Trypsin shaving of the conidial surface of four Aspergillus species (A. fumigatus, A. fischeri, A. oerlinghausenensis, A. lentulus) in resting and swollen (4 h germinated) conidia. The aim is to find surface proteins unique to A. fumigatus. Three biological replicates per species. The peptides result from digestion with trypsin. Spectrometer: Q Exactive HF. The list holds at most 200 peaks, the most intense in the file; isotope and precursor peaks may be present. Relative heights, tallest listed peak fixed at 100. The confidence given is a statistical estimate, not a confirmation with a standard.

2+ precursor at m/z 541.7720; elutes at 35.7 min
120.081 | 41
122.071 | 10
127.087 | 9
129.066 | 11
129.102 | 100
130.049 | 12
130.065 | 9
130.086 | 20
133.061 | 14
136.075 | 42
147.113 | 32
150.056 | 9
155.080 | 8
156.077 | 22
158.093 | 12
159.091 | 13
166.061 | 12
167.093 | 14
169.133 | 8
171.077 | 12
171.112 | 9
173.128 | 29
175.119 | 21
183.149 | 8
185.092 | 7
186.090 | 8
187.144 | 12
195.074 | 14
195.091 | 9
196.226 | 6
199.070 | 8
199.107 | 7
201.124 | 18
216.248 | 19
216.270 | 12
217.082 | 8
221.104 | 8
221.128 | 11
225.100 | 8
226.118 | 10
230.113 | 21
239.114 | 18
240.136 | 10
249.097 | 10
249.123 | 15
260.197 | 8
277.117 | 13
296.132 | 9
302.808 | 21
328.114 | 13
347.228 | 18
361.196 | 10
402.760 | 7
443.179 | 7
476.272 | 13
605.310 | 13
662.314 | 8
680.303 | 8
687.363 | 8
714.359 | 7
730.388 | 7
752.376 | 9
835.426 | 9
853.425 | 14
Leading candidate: TQTFEESIK (very high)
Elemental formula: C47H75N11O18; Observed mass: 1081.529 Da; Cleavage: one end was not made by the enzyme; Order not shown by the fragments: T1-Q2
Fragment matches:
129.102	y(1)-H2O
120.081	immonium F
147.113	y(1)
230.113	b(2)
130.086	y(1)-NH3
347.228	y(3)
853.425	y(7)
476.272	y(4)
605.310	y(5)
752.376	y(6)
835.426	y(7)-H2O
260.197	y(2)